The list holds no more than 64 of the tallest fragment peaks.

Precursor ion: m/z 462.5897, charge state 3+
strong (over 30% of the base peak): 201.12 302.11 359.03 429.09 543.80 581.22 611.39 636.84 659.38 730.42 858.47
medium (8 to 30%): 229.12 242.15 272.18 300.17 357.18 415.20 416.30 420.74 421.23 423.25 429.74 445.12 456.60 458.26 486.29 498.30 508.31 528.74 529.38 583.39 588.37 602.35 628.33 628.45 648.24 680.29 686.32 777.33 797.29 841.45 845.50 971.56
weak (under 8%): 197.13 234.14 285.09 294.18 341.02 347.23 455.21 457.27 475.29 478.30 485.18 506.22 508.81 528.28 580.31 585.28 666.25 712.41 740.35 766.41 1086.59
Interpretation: IWDLQAGADRLK
Reliability: 99%
Elemental formula: C62H100N18O18 | Calculated mass: 1384.7463 Da | Matched intensity: 50% | Bond coverage: 7 of 11 | Protein match: Coronin-7 (CORO7, P57737) | Location: 621-632 | Taxon: Homo sapiens
Fragment matches:
416.30: y3
659.38: y6
730.42: y7
858.47: y8
429.74: y8 2+
971.56: y9
486.29: y9 2+
1086.59: y10
543.80: y10 2+
636.84: y11 2+
300.17: b2
415.20: b3
528.28: b4
712.41: y7-H2O
841.45: y8-NH3
420.74: y8-H2O 2+
421.23: y8-NH3 2+
628.33: y11-NH3 2+
272.18: a2
201.12: DL-CO internal
229.12: DL internal
242.15: LQ internal
302.11: WD internal
357.18: DLQ internal

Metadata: The sample is from Homo sapiens. The sample: material: cell lysate tryptic digest; method: 1D RP UHPLC-MS/MS, 600 min gradient. Proteins were proteolysed with trypsin. The method of fragmentation was HCD.